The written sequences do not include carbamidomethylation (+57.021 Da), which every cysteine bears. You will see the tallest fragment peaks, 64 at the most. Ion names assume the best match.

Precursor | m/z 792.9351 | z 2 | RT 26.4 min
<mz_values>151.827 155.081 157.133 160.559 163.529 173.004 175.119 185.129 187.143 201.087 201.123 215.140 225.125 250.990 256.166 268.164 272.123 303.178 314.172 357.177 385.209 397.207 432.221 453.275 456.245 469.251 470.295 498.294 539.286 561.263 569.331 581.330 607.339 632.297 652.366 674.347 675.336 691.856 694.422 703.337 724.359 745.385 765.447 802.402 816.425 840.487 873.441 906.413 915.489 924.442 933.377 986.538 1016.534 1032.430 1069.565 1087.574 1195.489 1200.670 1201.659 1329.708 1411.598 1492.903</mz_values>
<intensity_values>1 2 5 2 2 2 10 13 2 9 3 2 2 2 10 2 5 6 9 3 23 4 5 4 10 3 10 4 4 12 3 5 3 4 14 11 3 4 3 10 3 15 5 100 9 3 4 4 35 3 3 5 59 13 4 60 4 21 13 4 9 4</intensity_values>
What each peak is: 175.119: y1+ +R, 303.178: y2+ +Q, 432.221: y3+ +Q(deam), 561.263: y4+ +E, 674.347: y5+ +L, 745.385: y6+ +A, 802.402: y7+ +G, 915.489: y8+ +L, 1016.534: y9+ +T, 1087.574: y10+ +A, 1200.670: y11+ +L, 1329.708: y12+ +E, 185.129: b2+ +LA, 256.166: b3+ +A, 385.209: b4+ +E, 498.294: b5+ +L, 569.331: b6+ +A, 840.487: b9+ +TLG, 1069.565: y10-H2O+, 652.366: b7-H2O+, 765.447: b8-H2O+, 157.133: a2+, 470.295: a5+, 187.143: int(TL-CO), 201.087: int(AE), 215.140: int(TL), 272.123: int(AAE), 314.172: int(AEL)
Top hit: LAAELATLGALEQ(deam)QR
Confidence: 0.95
Intensity explained: 75%
Bonds covered: 13 of 14
Protein: Protein FAM98C (FAM98C, Q17RN3)
Position in protein: 46-60
Species: Homo sapiens
Measured neutral mass: 1583.856 Da
Order not fixed by the main ion series: L1-A2

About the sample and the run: Sample organism: Homo sapiens. Sample details: run type: fraction series; strain: Jurkat; material: cell lysate; extract: ubiquitinated peptides (COFRADIC enrichment); method: Q Exactive. Proteins were proteolysed with trypsin. The experiment used HCD for fragmentation.